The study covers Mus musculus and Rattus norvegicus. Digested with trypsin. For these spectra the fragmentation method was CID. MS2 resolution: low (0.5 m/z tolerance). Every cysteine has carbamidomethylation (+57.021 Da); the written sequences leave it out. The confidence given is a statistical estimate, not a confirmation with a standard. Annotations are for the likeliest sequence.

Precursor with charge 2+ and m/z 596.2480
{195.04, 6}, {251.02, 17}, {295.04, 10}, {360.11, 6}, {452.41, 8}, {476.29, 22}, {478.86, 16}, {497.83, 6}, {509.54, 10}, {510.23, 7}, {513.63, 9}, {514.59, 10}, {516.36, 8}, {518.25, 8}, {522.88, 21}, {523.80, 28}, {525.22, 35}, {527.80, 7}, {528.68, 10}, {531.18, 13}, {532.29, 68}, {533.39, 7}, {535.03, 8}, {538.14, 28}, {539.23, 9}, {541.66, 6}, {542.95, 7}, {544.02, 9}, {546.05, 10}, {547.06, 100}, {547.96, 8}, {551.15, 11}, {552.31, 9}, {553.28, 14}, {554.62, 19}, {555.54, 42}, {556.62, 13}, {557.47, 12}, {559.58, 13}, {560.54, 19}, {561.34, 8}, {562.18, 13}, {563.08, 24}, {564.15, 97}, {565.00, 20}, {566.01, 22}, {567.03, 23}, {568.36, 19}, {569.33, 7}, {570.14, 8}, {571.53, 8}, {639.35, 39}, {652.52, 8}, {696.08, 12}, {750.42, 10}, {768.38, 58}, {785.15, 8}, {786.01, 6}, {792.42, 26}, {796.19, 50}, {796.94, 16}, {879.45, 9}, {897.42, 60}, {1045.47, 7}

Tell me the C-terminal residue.
Lysine (K).

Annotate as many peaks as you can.
897.42: y7, 768.38: y6, 639.35: y5, 476.29: y4, 522.88: y8^2, 553.28: b4, 295.04: b2, 750.42: y6-H2O, 879.45: y7-H2O, 535.03: b4-H2O, 1045.47: b8

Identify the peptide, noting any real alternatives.
#1 M[+15.9949]M[+15.9949]EEYSLEK - 99%

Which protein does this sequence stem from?
Voltage-dependent P/Q-type calcium channel subunit alpha-1A (Cacna1a, P97445, Mus musculus), residues 1472 to 1480; it is shared, with other genes numbering 1.

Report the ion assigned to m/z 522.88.
The peak at m/z 522.88 is the ion y8^2, which here means the last 8 residues (MEEYSLEK), charge 2+.